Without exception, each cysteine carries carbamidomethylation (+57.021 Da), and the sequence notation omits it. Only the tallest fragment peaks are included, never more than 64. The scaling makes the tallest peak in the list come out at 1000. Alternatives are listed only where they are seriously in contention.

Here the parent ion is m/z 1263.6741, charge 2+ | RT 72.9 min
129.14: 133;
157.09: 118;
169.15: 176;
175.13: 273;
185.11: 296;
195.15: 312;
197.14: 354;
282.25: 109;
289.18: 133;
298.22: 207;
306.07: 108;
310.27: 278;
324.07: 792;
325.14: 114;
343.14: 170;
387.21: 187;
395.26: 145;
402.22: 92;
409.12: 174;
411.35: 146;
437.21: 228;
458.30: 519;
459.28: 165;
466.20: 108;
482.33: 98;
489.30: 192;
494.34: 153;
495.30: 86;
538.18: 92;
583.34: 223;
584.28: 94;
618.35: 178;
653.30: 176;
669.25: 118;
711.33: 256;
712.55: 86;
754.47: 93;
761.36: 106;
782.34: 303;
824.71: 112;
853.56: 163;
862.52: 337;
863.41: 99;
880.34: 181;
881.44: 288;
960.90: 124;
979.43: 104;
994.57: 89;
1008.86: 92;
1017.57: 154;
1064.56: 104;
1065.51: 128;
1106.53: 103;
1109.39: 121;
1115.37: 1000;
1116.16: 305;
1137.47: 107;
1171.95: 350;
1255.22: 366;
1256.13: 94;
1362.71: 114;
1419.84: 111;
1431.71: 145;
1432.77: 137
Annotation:
y1 +R 175.13
y3 +LV 387.21
y4 +A 458.30
y7 +STD 761.36
y10 +SDT 1064.56
y14 1431.71
y17^2+ +DKS 881.44
y22^2+ 1115.37
y23^2+ +L 1171.95
b2 +AL 185.11
b3 +L 298.22
b4 +P 395.26
b5 +V 494.34
a2 or y1-H2O 157.09
y8 or b9-H2O 862.52
y4 isotope 459.28
y14 isotope 1432.77
Proposed peptide: ALLPVLTGDKSPAAQSDTSTDALVR
ID confidence: very strong
Competing matches: none
Modified residues: none; Calculated monoisotopic mass: 2525.3337 Da; Mass error: -0.0 ppm; Intensity explained: 36%; From protein: Glucose-6-phosphate isomerase (pgi, A0R3N9); Observed mass: 2525.334 Da; Stretches of unproven order: A1-L2, L6-G8, D9-S11, P12-Q15, S16-T18, S19-D21, L23-V24

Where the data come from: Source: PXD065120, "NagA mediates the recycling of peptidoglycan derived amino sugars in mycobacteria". Taxon: Mycolicibacterium smegmatis. Conditions of this sample: material: whole cells; medium: Middlebrook 7H9; time: mid-exponential phase (OD600 0.8); genotype: wild type. The proteins underwent trypsin digestion. Measurements were performed with Orbitrap Fusion as the instrument. Fragment m/z values are accurate only to about 0.5.